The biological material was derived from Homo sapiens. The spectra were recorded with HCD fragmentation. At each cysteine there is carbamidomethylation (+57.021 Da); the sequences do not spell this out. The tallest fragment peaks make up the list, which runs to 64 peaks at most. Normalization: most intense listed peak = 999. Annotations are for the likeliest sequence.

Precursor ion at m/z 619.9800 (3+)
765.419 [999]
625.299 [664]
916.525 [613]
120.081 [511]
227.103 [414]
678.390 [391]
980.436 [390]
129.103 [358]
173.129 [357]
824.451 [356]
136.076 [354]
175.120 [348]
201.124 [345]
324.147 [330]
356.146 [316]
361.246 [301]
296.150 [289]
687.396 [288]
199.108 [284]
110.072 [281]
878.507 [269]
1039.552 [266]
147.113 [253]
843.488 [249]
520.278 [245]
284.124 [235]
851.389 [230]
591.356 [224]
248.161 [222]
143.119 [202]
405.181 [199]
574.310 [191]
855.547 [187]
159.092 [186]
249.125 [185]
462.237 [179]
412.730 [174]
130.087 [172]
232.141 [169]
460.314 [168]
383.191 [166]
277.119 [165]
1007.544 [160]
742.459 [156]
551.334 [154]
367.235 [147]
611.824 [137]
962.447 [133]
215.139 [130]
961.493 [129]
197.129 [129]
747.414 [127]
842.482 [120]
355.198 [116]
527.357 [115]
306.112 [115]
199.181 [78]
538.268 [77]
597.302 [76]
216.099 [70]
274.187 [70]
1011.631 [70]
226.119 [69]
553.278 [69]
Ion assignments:
147.11  y1 +K
248.16  y2 +T
361.25  y3 +L
460.31  y4 +V
591.36  y5 +M
678.39  y6 +S
765.42  y7 +S
878.51  y8 +I
1007.54  y9 +E
462.24  b4
625.30  b5 +Y
851.39  b7 +PE
980.44  b8 +E
129.10  y1-H2O
130.09  y1-NH3
747.41  y7-H2O
226.12  b2-H2O
227.10  b2-NH3
538.27  b9-H2O++
597.30  a5
197.13  int(LT-H2O)
215.14  int(LT)
306.11  int(SSM)
356.15  int(PEE)
405.18  int(SSMV)
120.08  imm(F)
136.08  imm(Y)
First choice: N(+0.98)KAFYPEEISSMVLTK
Est. probability: 90%
Next best: nothing close
PTMs: deamidation on N1
Molecular formula: C84H132N18O27S
Calculated monoisotopic mass: 1856.9230 Da
Backbone bonds with an ion: 11 of 15
Species: Homo sapiens
Measured neutral mass: 1856.918 Da
Order not shown by the fragments: N1-F4, P6-E7
Looks chimeric with: SLSQHINWVR (2+), giving y1 175.12, b2 201.12, y2 274.19, b5 553.28, y4 574.31, y5 687.40, y6 824.45, y8 1039.55